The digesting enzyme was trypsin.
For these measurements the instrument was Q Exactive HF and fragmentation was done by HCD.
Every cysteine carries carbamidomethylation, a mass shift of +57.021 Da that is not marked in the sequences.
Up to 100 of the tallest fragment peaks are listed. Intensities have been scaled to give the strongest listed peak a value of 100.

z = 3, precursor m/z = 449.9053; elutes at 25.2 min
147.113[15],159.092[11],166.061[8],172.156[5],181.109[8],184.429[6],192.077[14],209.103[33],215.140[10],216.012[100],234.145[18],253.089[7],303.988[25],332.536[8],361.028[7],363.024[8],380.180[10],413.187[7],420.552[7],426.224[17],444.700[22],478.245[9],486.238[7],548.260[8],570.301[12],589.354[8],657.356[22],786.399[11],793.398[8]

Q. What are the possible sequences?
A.
  AHLANHDELISK - 99%

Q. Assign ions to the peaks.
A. 147.113 [y_1], 181.109 [a_2], 209.103 [b_2], 234.145 [y_2], 380.180 [b_7^2+], 426.224 [y_11^3+], 444.700 [b_8^2+], 478.245 [y_8^2+], 570.301 [y_10^2+], 589.354 [y_5]